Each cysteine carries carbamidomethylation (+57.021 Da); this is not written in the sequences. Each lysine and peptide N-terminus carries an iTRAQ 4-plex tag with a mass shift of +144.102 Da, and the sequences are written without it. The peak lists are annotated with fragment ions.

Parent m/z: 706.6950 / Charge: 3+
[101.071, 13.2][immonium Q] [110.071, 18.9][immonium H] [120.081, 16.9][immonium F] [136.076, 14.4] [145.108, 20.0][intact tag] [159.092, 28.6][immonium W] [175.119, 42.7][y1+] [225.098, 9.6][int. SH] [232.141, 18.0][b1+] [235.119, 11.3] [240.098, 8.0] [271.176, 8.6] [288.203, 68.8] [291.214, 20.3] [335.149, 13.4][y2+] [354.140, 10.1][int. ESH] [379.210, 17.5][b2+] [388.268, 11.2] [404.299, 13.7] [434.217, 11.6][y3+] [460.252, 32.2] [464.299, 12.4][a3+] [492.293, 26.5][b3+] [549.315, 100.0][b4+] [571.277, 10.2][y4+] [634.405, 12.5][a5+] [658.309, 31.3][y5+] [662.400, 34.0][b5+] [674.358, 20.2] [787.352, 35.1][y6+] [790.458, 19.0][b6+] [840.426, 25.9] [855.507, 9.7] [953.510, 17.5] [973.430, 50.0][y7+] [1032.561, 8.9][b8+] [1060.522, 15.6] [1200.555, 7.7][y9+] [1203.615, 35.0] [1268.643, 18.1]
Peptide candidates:
  SFLGIQQNIWESHVCR: 0.99
Share of listed intensity explained: 63%
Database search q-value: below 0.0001

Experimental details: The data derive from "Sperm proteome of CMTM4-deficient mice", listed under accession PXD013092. Organism: Mus musculus. Recorded for this sample: material: sperm; itraq mix: Cmtm4 knockout and wild type. The protease used was trypsin. Acquisition instrument: Q Exactive.